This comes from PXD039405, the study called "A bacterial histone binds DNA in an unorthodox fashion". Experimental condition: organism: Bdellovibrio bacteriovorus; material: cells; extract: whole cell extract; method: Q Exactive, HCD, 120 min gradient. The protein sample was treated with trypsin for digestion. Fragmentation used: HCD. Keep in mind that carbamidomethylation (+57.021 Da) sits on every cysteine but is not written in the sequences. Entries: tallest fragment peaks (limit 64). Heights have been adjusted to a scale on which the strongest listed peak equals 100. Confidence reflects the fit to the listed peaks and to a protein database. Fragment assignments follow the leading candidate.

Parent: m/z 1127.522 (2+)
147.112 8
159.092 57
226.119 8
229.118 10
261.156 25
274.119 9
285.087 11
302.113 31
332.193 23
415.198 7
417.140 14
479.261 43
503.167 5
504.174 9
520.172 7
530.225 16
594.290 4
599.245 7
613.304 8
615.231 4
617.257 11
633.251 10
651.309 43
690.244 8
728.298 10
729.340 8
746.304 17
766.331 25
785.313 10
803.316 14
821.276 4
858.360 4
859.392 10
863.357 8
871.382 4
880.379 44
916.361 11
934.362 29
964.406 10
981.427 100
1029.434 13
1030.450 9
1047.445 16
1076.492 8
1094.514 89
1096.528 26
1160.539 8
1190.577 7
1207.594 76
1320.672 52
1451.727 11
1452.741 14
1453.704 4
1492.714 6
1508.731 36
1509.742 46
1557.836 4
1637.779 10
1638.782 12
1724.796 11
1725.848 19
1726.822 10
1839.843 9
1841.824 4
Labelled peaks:
m/z 147.11: y1 +K
m/z 261.16: y2 +N
m/z 332.19: y3 +A
m/z 479.26: y4 +F
m/z 594.29: y5 +D
m/z 651.31: y6 +G
m/z 766.33: y7 +D
m/z 880.38: y8 +N
m/z 981.43: y9 +T
m/z 1094.51: y10 +L
m/z 1207.59: y11 +L
m/z 1320.67: y12 +L
m/z 1451.73: y13 +M
m/z 1508.73: y14 +G
m/z 1637.78: y15 +E
m/z 1839.84: y17 +DS
m/z 229.12: b2 +LD
m/z 415.20: b3 +W
m/z 530.23: b4 +D
m/z 617.26: b5 +S
m/z 746.30: b6 +E
m/z 803.32: b7 +G
m/z 934.36: b8 +M
m/z 1047.45: b9 +L
m/z 1160.54: b10 +L
m/z 863.36: y8-NH3
m/z 964.41: y9-NH3
m/z 1076.49: y10-H2O
m/z 1190.58: y11-NH3
m/z 599.25: b5-H2O
m/z 785.31: b7-H2O
m/z 1029.43: b9-H2O
m/z 274.12: internal-DW-CO
m/z 302.11: internal-DW
m/z 417.14: internal-DWD
m/z 504.17: internal-DWDS
m/z 159.09: immonium W
m/z 1452.74: y13 13C
m/z 1509.74: y14 13C
m/z 1638.78: y15 13C
Top hit: LDWDSEGMLLLTNDGDFANK (0.85) / LDWDSEGMLILTNDGDFANK (0.10)
I/L variants: identical fragment masses.
Modified residues: none
Elemental formula: C98H148N24O35S
Matched intensity: 83%
Observed mass: 2253.029 Da